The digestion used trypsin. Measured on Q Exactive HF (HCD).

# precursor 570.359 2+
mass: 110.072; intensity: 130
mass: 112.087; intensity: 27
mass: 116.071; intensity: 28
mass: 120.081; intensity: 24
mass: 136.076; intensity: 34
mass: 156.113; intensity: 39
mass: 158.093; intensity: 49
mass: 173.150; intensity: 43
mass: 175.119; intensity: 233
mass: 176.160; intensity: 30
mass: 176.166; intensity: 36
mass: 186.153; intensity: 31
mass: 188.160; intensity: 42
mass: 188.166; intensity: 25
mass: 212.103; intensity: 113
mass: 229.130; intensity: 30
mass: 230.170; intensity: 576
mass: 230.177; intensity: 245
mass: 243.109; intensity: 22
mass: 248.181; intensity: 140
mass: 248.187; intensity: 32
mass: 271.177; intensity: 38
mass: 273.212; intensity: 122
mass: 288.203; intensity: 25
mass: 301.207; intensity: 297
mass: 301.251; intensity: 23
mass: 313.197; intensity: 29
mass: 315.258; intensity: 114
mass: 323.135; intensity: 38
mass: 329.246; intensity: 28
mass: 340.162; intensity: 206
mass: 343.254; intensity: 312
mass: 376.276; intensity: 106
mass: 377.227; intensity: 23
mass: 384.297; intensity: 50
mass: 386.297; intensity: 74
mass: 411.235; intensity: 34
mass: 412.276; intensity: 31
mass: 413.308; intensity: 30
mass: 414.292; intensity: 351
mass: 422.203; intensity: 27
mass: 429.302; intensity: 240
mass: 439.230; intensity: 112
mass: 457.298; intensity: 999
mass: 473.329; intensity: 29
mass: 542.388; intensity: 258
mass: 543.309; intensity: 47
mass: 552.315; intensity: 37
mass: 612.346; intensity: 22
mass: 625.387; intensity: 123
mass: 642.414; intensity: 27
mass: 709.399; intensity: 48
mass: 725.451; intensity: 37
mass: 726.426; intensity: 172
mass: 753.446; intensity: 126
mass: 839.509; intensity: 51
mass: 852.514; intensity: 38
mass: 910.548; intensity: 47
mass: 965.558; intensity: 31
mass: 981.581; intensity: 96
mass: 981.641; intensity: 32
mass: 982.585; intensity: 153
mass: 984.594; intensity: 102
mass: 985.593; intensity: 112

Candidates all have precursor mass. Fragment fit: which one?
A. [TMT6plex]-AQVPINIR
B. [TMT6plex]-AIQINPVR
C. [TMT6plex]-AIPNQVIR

Which one? C, [TMT6plex]-AIPNQVIR. Per candidate, the matched b and y ions number 6 for A, 5 for B and 9 for C.

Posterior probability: 0.99
Assigned peaks: imm R-NH3 (112.087), y1-NH3 (158.093), y1 (175.119), tag ion (230.170), y2-NH3 (271.177), a1 (273.212), y2 (288.203), b1 (301.207), PNQ internal (340.162), a2 (386.297), b2 (414.292), PNQV internal (439.230), PNQVI internal (552.315), y5-NH3 (612.346), b4 (625.387), y6-NH3 (709.399), a5 (725.451), y6 (726.426), b5 (753.446), y7 (839.509), b6 (852.514)